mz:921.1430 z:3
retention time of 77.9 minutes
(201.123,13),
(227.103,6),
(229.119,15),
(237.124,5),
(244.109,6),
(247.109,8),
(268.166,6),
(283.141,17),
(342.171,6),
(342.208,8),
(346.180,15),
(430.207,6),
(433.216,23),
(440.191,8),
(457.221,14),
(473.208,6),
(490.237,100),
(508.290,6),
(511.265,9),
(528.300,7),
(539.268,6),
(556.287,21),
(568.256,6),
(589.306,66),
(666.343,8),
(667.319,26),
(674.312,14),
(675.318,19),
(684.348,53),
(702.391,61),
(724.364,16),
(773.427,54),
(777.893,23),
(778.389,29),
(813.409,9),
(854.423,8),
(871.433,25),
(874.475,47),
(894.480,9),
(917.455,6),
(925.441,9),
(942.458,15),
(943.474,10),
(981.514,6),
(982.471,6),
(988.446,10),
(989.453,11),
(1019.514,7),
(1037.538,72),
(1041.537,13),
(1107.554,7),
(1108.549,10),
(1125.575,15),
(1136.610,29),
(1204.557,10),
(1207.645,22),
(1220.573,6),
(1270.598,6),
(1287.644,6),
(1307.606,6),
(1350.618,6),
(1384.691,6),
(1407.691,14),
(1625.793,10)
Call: WGVNVQPLSGSPANFAVYTAIVGSNGR
Assignment confidence: 0.99
Modifications: none | Chemical formula: C124H189N35O37 | Bond coverage: 18 of 26 | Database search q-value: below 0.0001 | Observed mass: 2760.407 Da
Labelled peaks: 490.237 -> y5, 1037.538 -> y10, 589.306 -> y6, 702.391 -> y7, 773.427 -> y8, 684.348 -> b6, 874.475 -> y9, 1136.610 -> y11, 667.319 -> b6-NH3, 433.216 -> y4, 1207.645 -> y12, 556.287 -> b5, 283.141 -> internal PAN, 346.180 -> y3, 1125.575 -> b11, 457.221 -> b4, 1407.691 -> b14, 201.123 -> internal LS, 1108.549 -> b11-NH3, 1625.793 -> b16, 894.480 -> b8, 666.343 -> b6-H2O, 440.191 -> b4-NH3, 1107.554 -> b11-H2O, 539.268 -> b5-NH3, 981.514 -> b9, 244.109 -> b2, 473.208 -> y5-NH3, 430.207 -> internal PANF

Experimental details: Digestion enzyme: trypsin. MS/MS fragmentation: HCD.